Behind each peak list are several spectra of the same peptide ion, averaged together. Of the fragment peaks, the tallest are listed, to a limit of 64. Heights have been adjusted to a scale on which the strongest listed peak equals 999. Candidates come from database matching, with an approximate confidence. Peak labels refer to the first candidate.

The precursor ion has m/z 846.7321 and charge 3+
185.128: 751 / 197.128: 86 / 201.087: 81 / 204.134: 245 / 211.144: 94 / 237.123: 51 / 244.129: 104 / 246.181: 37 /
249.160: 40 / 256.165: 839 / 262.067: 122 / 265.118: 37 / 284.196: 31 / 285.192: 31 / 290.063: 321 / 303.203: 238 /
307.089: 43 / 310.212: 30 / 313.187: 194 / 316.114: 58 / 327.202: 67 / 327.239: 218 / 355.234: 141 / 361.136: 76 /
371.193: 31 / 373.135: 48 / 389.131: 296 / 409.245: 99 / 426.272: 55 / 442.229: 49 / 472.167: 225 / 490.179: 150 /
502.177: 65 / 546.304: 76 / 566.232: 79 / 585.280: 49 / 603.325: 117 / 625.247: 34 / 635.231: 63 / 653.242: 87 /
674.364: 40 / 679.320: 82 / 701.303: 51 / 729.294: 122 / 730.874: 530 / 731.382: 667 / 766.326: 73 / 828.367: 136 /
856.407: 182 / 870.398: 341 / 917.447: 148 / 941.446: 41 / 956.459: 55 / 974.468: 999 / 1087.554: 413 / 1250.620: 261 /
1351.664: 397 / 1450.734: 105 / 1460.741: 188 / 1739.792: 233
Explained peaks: 185.128 = b2, 201.087 = AE internal, 237.123 = TY-CO internal, 246.181 = y2, 256.165 = b3, 265.118 = TY internal, 313.187 = AAVA internal, 316.114 = AED internal, 327.239 = a4, 355.234 = b4, 371.193 = AVAE internal, 373.135 = AEDG internal, 409.245 = y3, 426.272 = b5, 546.304 = y4, 603.325 = y5, 674.364 = y6, 731.382 = y7, 856.407 = b9, 917.447 = y9, 956.459 = y10-H2O, 974.468 = y10, 1087.554 = y11, 1250.620 = y12, 1351.664 = y13, 1450.734 = y14
Peptide candidates:
1) IAAVAEDGEPC[Dioxidation]VTYIGADGAGHYVK	confident, 98%
Molecular formula: C110H168N28O39S; Calculated monoisotopic mass: 2537.1744 Da; Explained intensity: 58%; Protein's organism: Escherichia coli; Order not fixed by the main ion series: I1-A2, E6-E9, P10-C11, A17-D18, V24-K25

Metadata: The sample analysed here came from Escherichia coli. Fragmentation was done with HCD.